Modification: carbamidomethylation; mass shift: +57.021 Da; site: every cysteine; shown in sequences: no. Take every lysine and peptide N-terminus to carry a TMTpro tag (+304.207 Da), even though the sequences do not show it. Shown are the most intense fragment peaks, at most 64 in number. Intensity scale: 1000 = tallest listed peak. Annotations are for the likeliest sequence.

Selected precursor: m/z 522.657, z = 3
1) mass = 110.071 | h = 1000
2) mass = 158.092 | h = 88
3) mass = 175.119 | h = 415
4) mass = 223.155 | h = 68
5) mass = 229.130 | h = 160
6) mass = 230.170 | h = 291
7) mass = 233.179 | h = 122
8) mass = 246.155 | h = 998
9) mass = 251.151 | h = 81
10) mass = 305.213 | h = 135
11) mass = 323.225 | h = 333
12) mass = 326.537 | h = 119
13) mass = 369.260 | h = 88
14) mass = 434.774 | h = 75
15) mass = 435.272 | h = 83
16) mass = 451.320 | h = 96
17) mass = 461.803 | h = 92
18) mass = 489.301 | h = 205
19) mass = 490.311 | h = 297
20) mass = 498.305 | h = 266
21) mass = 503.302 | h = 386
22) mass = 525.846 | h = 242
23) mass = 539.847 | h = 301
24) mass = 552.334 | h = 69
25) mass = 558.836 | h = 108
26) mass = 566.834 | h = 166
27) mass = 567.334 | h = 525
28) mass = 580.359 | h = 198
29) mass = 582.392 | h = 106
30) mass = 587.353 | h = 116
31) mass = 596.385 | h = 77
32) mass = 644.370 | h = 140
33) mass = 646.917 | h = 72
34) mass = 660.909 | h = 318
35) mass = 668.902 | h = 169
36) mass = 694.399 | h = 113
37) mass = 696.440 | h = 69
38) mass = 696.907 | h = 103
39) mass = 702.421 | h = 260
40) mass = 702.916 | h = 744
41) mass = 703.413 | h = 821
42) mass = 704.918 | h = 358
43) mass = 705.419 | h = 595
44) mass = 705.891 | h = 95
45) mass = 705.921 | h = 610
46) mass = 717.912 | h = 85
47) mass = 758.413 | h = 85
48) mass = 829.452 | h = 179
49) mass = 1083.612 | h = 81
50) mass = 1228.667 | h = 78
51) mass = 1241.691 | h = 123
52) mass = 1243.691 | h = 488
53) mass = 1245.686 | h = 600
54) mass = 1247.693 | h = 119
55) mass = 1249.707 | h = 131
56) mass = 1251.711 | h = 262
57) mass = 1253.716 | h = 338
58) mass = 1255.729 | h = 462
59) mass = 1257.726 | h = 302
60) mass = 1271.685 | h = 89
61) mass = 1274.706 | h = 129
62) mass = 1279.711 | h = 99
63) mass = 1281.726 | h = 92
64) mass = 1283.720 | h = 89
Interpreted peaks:
  175.119 y1 +R
  246.155 y2 +A
  587.353 y5 +VLE
  644.370 y6 +G
  758.413 y7 +N
  829.452 y8 +A
  369.260 b1++ +K
  461.803 b3++ +AN
  490.311 b4++ +G
  539.847 b5++ +V
  596.385 b6++ +L
  660.909 b7++ +E
  158.092 y1-NH3
  229.130 y2-NH3
  305.213 tag ion
Peptide: KANGVLEAR, 99%
Molecular formula: C56[13C]14H122N16[15N]4O19
Monoisotopic mass: 1564.9546 Da
Matched intensity: 22%
Backbone bonds with an ion: 8 of 8
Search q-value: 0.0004
Stretches of unproven order: none

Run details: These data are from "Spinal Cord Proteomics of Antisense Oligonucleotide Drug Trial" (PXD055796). Species: Homo sapiens. The sample: run type: fraction series; material: spinal cord tissue; extract: high-pH reversed-phase peptide fraction; fraction: 05. Enzyme used for proteolysis: trypsin. The instrument was Orbitrap Astral, and the fragmentation method was HCD.